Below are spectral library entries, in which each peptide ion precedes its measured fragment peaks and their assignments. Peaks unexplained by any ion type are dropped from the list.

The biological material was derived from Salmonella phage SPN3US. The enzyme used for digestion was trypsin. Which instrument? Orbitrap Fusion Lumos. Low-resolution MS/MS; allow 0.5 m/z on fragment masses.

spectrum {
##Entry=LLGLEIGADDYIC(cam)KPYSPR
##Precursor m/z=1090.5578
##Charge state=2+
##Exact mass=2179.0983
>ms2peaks
175.15 / 29 = y1+; 199.14 / 39 = a2+; 227.28 / 33 = b2+; 272.11 / 41 = y2+; 284.19 / 75 = b3+
359.14 / 27 = y3+; 369.29 / 35 = a4+; 397.29 / 25 = b4+; 498.34 / 31 = a5+; 526.23 / 32 = b5+
619.23 / 100 = y5+; 620.29 / 49 = y5+ M+1; 907.32 / 30 = y7+; 977.90 / 35 = y17++; 1183.38 / 21 = y9+
}
Reliability: high